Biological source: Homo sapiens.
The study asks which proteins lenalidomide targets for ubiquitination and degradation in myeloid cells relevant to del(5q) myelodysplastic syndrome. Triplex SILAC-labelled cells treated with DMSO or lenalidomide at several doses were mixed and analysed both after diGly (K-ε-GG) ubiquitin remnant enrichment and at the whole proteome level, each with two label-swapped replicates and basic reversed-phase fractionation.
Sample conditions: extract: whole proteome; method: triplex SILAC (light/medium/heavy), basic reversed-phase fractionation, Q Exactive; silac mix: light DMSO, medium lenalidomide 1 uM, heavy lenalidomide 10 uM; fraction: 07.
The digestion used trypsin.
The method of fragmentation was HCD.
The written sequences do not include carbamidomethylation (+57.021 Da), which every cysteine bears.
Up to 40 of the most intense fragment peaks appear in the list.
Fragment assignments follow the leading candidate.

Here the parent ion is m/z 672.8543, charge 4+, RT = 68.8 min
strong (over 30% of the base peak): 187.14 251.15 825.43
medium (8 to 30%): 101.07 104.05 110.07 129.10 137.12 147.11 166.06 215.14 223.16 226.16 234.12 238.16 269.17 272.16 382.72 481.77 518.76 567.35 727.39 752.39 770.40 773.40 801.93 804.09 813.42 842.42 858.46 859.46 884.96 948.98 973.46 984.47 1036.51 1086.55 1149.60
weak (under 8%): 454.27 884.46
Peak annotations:
y1 +K: 147.11
y6: 727.39
y7 +D: 842.42
y8 +M: 973.46
y9 +L: 1086.55
y13^2: 770.40
y15^2 +DI: 884.46
y16^2 +E: 948.98
y21^3: 813.42
b2 +LH: 251.15
b9: 1036.51
b9^2: 518.76
b10 +I: 1149.60
b13^2 +PKE: 752.39
b14^2 +V: 801.93
b15^2 +L: 858.46
y1-H2O: 129.10
a2: 223.16
internal PK: 226.16
internal DIPK: 454.27
internal PKEVL: 567.35
imm(M): 104.05
imm(H): 110.07
y15^2+i: 884.96
Top hit: LHKGENIEDIPKEVLMDCAHLVK
Assignment confidence: firm
Monoisotopic mass: 2687.3775 Da
From protein: Coiled-coil domain-containing protein 25 (CCDC25, Q86WR0)
Position in protein: 54-76
Organism: Homo sapiens
Observed mass: 2687.388 Da